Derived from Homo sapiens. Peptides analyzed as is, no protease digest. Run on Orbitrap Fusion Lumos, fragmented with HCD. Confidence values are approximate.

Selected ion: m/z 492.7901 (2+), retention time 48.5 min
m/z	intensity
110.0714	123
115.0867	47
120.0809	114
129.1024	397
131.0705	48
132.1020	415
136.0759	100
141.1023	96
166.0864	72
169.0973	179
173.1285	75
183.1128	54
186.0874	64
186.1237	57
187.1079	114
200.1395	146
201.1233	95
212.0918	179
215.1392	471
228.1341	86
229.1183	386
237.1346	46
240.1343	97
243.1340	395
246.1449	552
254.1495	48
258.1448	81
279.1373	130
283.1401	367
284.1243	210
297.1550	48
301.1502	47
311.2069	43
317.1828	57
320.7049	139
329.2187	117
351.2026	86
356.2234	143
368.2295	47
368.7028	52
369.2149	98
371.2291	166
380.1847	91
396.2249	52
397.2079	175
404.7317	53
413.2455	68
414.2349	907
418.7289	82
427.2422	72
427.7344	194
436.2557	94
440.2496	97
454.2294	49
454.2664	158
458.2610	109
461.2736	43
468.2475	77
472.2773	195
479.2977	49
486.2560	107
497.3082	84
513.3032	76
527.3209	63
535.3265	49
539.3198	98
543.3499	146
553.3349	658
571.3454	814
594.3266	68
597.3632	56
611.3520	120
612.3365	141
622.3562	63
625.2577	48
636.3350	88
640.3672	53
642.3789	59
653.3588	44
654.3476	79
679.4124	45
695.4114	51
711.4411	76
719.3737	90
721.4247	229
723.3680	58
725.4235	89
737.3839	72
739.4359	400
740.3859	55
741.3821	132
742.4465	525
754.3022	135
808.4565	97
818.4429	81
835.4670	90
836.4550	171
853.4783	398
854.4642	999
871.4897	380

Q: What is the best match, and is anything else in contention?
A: IEKTVPANI
Certainty: 99%

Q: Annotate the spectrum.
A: 854.4642 [y8-NH3]; 414.2349 [y4]; 571.3454 [b5]; 553.3349 [b5-H2O]; 246.1449 [y2]; 742.4465 [y7]; 215.1392 [a2]; 132.1020 [y1]; 739.4359 [b7]; 853.4783 [b8]; 243.1340 [b2]; 229.1183 [y2-NH3]; 871.4897 [y8]; 283.1401 [int. PAN]; 721.4247 [b7-H2O]; 472.2773 [b4]; 427.7344 [y8-NH3++]; 169.0973 [int. PA]; 397.2079 [y4-NH3]; 836.4550 [b8-NH3]; 371.2291 [b3]; 454.2664 [b4-H2O]; 543.3499 [a5]; 329.2187 [int. KTV]; 458.2610 [int. EKTV]; 369.2149 [int. TVPA]; 240.1343 [int. EK-H2O]; 141.1023 [int. PA-CO]; 201.1233 [int. TV]; 835.4670 [b8-H2O]; 725.4235 [y7-NH3]; 228.1341 [y2-H2O]; 418.7289 [b8-NH3++]; 258.1448 [int. EK]; 711.4411 [a7]; 513.3032 [y5]; 173.1285 [int. TV-CO]; 427.2422 [b8++]; 186.0874 [int. AN]; 317.1828 [y3]; 183.1128 [int. TV-H2O]; 396.2249 [y4-H2O]; 311.2069 [int. KTV-H2O]

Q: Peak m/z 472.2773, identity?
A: m/z 472.2773: b4, the first 4 residues (IEKT), charge 1+.

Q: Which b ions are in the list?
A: b2, b3, b4, b5, b7 and b8.

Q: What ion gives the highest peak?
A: The peak at m/z 854.4642 comes from y8-NH3, that is, the last 8 residues (EKTVPANI), charge 1+ after loss of ammonia.